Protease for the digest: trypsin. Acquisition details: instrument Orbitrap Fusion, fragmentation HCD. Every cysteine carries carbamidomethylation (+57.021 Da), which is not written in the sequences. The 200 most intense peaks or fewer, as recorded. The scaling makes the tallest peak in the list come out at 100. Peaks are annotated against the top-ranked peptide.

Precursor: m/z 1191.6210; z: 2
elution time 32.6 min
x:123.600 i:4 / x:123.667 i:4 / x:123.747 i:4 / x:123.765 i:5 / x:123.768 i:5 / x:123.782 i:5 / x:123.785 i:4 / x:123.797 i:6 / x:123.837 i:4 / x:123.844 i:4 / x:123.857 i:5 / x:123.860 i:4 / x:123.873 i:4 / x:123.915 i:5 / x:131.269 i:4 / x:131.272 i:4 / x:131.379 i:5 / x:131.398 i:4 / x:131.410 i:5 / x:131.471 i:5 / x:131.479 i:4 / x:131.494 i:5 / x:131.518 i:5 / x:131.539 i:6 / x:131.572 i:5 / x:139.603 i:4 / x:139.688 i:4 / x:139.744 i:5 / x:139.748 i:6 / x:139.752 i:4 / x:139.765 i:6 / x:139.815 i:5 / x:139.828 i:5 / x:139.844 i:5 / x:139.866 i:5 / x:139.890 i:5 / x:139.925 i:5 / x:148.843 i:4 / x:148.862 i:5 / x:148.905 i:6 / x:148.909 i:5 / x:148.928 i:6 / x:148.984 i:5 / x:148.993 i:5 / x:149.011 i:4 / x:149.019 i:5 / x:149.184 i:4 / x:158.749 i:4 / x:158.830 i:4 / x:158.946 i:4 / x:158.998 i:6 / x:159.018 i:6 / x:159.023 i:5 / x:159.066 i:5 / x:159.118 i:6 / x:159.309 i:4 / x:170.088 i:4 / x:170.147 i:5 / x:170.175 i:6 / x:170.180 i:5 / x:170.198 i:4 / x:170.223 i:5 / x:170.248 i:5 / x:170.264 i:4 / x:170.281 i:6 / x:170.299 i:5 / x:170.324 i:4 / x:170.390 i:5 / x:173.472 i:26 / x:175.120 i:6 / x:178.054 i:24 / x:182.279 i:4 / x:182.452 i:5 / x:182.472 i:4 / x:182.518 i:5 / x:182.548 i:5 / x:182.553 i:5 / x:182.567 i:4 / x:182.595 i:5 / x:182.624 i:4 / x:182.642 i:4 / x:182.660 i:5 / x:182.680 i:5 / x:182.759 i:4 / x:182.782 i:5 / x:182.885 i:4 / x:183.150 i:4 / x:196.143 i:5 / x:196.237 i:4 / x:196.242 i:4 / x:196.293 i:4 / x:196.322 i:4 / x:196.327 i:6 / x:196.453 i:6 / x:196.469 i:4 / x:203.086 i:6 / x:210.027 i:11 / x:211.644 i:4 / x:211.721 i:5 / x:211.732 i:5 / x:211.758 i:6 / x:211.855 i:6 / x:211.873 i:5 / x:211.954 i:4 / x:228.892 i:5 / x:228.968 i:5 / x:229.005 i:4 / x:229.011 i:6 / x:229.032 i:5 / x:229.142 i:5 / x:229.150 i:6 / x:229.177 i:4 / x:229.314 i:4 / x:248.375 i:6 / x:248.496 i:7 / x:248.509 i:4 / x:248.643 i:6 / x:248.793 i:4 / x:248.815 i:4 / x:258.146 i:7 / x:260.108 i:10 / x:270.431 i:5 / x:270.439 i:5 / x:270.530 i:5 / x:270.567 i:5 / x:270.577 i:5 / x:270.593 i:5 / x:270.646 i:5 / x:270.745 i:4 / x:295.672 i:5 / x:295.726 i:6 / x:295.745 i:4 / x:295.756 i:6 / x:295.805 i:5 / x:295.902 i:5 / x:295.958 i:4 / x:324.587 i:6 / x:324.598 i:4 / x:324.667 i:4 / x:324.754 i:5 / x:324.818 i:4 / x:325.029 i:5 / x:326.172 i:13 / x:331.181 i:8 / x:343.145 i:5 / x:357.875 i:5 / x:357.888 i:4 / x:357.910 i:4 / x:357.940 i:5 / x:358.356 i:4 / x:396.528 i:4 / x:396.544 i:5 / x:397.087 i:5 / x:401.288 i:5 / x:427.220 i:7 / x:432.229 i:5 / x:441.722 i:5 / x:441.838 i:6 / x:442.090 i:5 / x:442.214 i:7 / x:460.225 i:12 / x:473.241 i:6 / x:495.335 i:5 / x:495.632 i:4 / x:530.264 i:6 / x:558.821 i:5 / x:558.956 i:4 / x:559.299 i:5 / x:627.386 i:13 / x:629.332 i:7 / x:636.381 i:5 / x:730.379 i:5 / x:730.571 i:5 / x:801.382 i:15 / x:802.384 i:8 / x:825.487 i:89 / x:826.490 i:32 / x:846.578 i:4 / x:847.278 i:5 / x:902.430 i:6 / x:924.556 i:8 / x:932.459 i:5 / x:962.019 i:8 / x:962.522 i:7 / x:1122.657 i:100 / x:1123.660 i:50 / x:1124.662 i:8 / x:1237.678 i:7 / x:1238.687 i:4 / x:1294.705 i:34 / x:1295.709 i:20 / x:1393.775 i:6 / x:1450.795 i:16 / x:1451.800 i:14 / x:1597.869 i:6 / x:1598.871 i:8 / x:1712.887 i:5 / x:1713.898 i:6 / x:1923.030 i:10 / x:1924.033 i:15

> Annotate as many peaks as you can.
175.120: y1, 203.086: b2, 258.146: internal GVT, 260.108: b3, 326.172: internal PID, 401.288: y3, 427.220: internal TPID, 432.229: a5, 442.214: b5-18, 460.225: b5, 473.241: internal PIDF, 530.264: internal PIDFG, 627.386: y5, 629.332: internal PIDFGV, 825.487: y7, 826.490: y7 13C, 924.556: y8, 932.459: b9, 962.019: y18^2, 962.522: y18^2 13C, 1122.657: y10, 1123.660: y10 13C, 1124.662: y10 13C2, 1237.678: y11, 1238.687: y11 13C, 1294.705: y12, 1295.709: y12 13C, 1393.775: y13, 1450.795: y14, 1451.800: y14 13C, 1597.869: y15, 1598.871: y15 13C, 1712.887: y16, 1713.898: y16 13C, 1923.030: y18, 1924.033: y18 13C

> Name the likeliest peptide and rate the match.
1. AMGVTPIDFGVGDPTVPTPEIIR (prob. 99%)

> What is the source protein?
LL-diaminopimelate aminotransferase (dapC, Q1Q3U7, Kuenenia stuttgartiensis), residues 29 to 51.

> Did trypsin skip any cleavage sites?
Missed sites: 0.

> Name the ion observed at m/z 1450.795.
Identity of m/z 1450.795: y14 - the last 14 residues (GVGDPTVPTPEIIR), charge 1+.